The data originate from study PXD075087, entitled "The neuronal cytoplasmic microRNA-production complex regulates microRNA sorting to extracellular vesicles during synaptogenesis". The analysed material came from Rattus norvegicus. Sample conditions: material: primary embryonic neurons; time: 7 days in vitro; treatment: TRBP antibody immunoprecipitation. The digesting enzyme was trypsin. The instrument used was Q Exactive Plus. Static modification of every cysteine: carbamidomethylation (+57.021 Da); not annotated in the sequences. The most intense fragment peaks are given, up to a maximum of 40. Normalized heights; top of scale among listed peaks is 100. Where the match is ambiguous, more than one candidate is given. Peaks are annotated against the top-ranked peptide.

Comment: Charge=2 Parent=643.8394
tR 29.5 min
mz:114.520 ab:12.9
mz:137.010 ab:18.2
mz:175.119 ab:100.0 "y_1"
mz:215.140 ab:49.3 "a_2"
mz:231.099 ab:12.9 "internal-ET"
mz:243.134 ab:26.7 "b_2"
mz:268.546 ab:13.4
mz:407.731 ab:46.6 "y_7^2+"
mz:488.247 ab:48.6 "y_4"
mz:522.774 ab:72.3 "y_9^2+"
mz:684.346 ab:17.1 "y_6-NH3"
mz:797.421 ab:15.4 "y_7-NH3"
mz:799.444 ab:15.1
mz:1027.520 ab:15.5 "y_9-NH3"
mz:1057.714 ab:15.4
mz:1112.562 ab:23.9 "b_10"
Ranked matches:
  LETELGRPSER	90%
Molecular formula: C53H91N17O20
Explained intensity: 85%